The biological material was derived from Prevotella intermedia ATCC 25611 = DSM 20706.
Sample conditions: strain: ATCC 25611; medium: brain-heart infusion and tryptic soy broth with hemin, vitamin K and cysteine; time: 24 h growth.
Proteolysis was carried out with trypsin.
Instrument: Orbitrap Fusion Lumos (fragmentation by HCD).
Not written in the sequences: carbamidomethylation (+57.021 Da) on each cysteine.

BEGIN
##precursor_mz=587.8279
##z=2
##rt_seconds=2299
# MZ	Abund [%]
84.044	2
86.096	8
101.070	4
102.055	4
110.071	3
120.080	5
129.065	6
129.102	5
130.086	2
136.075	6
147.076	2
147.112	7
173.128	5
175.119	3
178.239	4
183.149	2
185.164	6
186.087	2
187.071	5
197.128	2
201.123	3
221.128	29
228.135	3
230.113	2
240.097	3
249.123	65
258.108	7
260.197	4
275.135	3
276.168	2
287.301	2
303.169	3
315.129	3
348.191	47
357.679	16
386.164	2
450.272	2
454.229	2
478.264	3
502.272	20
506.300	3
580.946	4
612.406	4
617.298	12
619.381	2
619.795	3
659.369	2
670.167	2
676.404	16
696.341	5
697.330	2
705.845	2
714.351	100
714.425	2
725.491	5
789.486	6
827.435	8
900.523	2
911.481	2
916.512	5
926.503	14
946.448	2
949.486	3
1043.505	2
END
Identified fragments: [(147.112, "y(1) +K"), (260.197, "y(2) +L"), (506.300, "y(4) +M[Oxidation]V"), (619.381, "y(5) +I"), (676.404, "y(6) +G"), (789.486, "y(7) +L"), (129.065, "b(2) +AG"), (258.108, "b(3) +E"), (386.164, "b(4) +Q"), (129.102, "y(1)-18"), (130.086, "y(1)-17"), (612.406, "y(6)-64"), (725.491, "y(7)-64"), (900.523, "y(8)-17"), (240.097, "b(3)-18"), (101.070, "a(2)"), (230.113, "a(3)"), (84.044, "Imm-E-18"), (86.096, "Imm-L/I"), (102.055, "Imm-E")]
Assignment: AGEQLGIM[Oxidation]VLK
P(correct): 90%
Chemical formula: C51H91N13O16S | Theoretical neutral mass: 1173.6427 Da | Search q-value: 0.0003 | Measured neutral mass: 1173.641 Da
Looks chimeric with: TFVIPDNVGGR, 2+, precursor 587.81. Ions: y(1) 175.119, b(2) 249.123, b(3) 348.191, y(5) 502.272, y(6) 617.298, y(7) 714.351, y(8) 827.435, y(9) 926.503